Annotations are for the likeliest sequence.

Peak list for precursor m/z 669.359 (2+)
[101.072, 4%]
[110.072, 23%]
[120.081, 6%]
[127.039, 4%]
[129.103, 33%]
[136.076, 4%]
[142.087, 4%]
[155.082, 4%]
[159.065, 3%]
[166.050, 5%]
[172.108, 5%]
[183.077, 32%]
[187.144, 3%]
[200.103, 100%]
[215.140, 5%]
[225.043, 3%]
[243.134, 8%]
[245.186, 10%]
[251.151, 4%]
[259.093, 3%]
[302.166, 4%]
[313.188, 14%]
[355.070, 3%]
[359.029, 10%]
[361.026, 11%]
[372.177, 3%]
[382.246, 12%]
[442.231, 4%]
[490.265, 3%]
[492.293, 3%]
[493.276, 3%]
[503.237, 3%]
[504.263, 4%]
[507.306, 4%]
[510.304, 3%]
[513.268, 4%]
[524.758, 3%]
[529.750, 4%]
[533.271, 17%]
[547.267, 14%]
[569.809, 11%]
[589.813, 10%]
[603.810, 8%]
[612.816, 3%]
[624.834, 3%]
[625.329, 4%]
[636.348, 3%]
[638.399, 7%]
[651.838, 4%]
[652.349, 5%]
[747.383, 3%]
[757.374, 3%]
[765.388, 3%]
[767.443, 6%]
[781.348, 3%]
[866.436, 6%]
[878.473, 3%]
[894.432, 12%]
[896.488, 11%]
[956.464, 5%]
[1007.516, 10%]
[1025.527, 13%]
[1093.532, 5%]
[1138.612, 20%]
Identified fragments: 245.186 y2 +LL, 382.246 y3 +H, 510.304 y4 +Q, 638.399 y5 +K, 767.443 y6 +E, 896.488 y7 +E, 1025.527 y8 +E, 513.268 y8(2+), 1138.612 y9 +L, 569.809 y9(2+), 200.103 b2 +AQ, 313.188 b3 +L, 442.231 b4 +E, 956.464 b8, 1093.532 b9 +H, 547.267 b9(2+), 603.810 b10(2+) +L, 492.293 y4-H2O, 493.276 y4-NH3, 878.473 y7-H2O, 1007.516 y8-H2O, 504.263 y8-H2O(2+), 624.834 y10-H2O(2+), 625.329 y10-NH3(2+), 183.077 b2-NH3, 172.108 a2, 215.140 internal LE-CO, 243.134 internal LE, 251.151 internal HL, 259.093 internal EE, 372.177 internal LEE, 507.306 internal KQHL, 101.072 imm(Q), 110.072 imm(H)
Putative peptide: AQLEEEKQHLL (99%)
Mods: none
Formula: C58H96N16O20
Intensity explained: 67%

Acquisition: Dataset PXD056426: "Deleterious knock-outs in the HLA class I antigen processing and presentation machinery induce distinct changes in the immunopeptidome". Sampled organism(s): Homo sapiens. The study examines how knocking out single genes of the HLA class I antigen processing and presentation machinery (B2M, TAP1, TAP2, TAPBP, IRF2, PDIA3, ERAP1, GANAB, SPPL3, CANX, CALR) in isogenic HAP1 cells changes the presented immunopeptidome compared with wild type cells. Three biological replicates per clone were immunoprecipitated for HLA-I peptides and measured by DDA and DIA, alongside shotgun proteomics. Conditions of this sample: strain: HAP1; material: cultured cells; extract: HLA class I immunopeptides (W6/32 immunoprecipitation). Protease treatment was omitted before the peptides were measured. The measurements used Q Exactive HF as the mass spectrometer and HCD for fragmentation.